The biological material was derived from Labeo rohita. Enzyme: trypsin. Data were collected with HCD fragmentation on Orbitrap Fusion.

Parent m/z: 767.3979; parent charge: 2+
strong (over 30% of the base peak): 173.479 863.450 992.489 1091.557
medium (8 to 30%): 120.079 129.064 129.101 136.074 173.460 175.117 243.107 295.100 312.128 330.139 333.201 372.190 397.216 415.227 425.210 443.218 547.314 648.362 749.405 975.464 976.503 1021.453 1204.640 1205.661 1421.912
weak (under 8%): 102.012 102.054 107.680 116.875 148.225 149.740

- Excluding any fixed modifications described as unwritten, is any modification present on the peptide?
  No modification to report.

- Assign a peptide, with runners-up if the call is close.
  AGGGSIVENTTTGITR
Probability: 99%

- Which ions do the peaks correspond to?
  102.05 (imm(E)), 129.06 (b2), 175.12 (y1), 243.11 (b4), 312.13 (b5-H2O), 330.14 (b5), 415.23 (a6), 425.21 (b6-H2O), 443.22 (b6), 547.31 (y5), 648.36 (y6), 749.41 (y7), 863.45 (y8), 975.46 (y9-NH3), 992.49 (y9), 1091.56 (y10), 1204.64 (y11)